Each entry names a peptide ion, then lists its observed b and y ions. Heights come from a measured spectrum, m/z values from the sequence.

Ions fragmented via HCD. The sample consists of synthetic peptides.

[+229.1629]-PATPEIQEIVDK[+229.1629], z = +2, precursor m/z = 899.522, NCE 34
- (327.223,10) <b1>
- (376.276,1000) <y1>
- (398.260,440) <b2>
- (491.303,250) <y2>
- (499.308,880) <b3>
- (590.371,200) <y3>
- (650.372,20) <y9 2+>
- (703.455,130) <y4>
- (725.403,190) <b5>
- (832.498,100) <y5>
- (838.487,130) <b6>
- (960.556,110) <y6>
- (966.546,80) <b7>
- (1073.640,80) <y7>
- (1095.588,140) <b8>
- (1202.683,20) <y8>
- (1208.672,100) <b9>
- (1299.736,450) <y9>
- (1307.741,60) <b10>
- (1400.783,70) <y10>
- (1422.768,180) <b11>
- (1471.821,30) <y11>

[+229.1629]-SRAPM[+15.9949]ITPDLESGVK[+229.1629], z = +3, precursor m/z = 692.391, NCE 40
- (237.155,138) <b2 2+>
- (272.674,46) <b3 2+>
- (317.202,57) <b1>
- (321.200,57) <b4 2+>
- (376.276,1000) <y1>
- (394.718,184) <b5 2+>
- (451.260,46) <b6 2+>
- (473.303,172) <b2>
- (475.344,230) <y2>
- (488.779,23) <y7 2+>
- (501.784,69) <b7 2+>
- (532.366,563) <y3>
- (537.306,23) <y8 2+>
- (544.340,80) <b3>
- (607.824,184) <b9 2+>
- (619.398,988) <y4>
- (641.393,34) <b4>
- (664.366,23) <b10 2+>
- (728.887,23) <b11 2+>
- (748.440,414) <y5>
- (772.403,46) <b12 2+>
- (788.429,34) <b5>
- (861.524,345) <y6>
- (901.513,23) <b6>
- (976.551,149) <y7>
- (1002.560,23) <b7>
- (1073.604,345) <y8>
- (1174.652,23) <y9>
- (1214.640,23) <b9>
- (1699.889,11) <b14>

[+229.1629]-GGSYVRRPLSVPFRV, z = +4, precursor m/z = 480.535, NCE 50
- (118.086,70) <y1>
- (259.658,90) <y4 2+>
- (274.187,100) <y2>
- (287.192,160) <b1>
- (335.865,30) <b7 3+>
- (344.213,440) <b2>
- (405.910,40) <b9 3+>
- (421.256,310) <y3>
- (425.243,260) <b6 2+>
- (431.245,1000) <b3>
- (434.921,240) <b10 3+>
- (503.293,40) <b7 2+>
- (518.309,820) <y4>
- (594.308,600) <b4>
- (608.362,40) <b9 2+>
- (617.377,70) <y5>
- (651.878,70) <b10 2+>
- (693.377,220) <b5>
- (704.409,110) <y6>
- (817.493,50) <y7>
- (849.478,50) <b6>
- (914.546,90) <y8>
- (1102.632,40) <b8>

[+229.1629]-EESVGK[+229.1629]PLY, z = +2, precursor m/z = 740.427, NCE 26
- (359.213,140) <b1>
- (392.218,100) <y3>
- (488.255,180) <b2>
- (544.821,1000) <b6 2+>
- (575.287,100) <b3>
- (593.348,80) <b7 2+>
- (649.890,760) <b8 2+>
- (674.356,140) <b4>
- (749.476,50) <y4>
- (806.497,260) <y5>
- (905.566,90) <y6>
- (992.598,240) <y7>
- (1088.635,170) <b6>
- (1121.640,180) <y8>

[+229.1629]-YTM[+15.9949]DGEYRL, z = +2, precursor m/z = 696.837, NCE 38
- (132.102,40) <y1>
- (288.203,70) <y2>
- (393.234,420) <b1>
- (451.266,940) <y3>
- (494.281,200) <b2>
- (580.309,10) <y4>
- (631.290,60) <b8 2+>
- (637.330,1000) <y5>
- (641.317,30) <b3>
- (752.357,60) <y6>
- (756.344,100) <b4>
- (813.365,40) <b5>
- (899.393,10) <y7>
- (942.408,120) <b6>
- (1000.440,10) <y8>
- (1105.471,10) <b7>

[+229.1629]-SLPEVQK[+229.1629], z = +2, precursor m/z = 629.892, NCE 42
- (317.202,1000) <b1>
- (376.276,410) <y1>
- (415.253,80) <y5 2+>
- (430.286,520) <b2>
- (504.334,330) <y2>
- (527.339,10) <b3>
- (603.403,240) <y3>
- (656.382,270) <b4>
- (732.445,80) <y4>
- (755.450,110) <b5>
- (829.498,480) <y5>
- (883.509,50) <b6>
- (942.582,80) <y6>

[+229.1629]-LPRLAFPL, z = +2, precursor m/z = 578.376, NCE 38
- (229.155,1000) <y2>
- (343.254,290) <b1>
- (355.250,30) <b4 2+>
- (376.223,60) <y3>
- (390.768,170) <b5 2+>
- (464.303,260) <b6 2+>
- (512.829,140) <b7 2+>
- (596.408,20) <b3>
- (780.529,60) <b5>
- (813.498,310) <y7>
- (927.598,120) <b6>